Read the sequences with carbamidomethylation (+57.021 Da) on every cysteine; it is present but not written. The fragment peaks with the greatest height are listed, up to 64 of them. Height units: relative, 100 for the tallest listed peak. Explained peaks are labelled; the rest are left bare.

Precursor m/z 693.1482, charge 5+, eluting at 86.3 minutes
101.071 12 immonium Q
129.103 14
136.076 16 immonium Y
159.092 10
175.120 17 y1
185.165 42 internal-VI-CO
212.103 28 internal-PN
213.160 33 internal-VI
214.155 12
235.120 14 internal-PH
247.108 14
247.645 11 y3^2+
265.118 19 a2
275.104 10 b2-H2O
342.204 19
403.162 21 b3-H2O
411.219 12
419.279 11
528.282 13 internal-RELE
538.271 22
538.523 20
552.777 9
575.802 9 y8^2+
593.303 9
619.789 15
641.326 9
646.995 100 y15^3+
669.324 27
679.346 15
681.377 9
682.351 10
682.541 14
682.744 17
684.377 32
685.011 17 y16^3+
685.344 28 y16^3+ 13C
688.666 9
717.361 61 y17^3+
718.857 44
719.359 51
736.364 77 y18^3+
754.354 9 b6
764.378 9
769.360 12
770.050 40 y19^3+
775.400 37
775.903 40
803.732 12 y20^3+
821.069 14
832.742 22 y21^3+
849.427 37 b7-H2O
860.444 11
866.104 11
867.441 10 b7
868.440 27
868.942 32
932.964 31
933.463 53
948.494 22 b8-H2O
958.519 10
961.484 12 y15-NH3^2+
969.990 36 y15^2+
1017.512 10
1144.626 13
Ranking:
#1 EYQPHVIVSTTGPNPFNTLTDRELEEYRR	90%
Elemental formula: C152H233N43O50
Monoisotopic mass: 3460.7011 Da
Matched intensity: 51%
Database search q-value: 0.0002

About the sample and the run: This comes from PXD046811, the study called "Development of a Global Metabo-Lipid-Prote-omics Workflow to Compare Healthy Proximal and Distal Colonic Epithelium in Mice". Material from Mus musculus was analysed. Sample conditions: genotype: wild type; health: healthy. Digestion of the proteins employed trypsin. How were the spectra acquired? On Q Exactive HF-X, using HCD.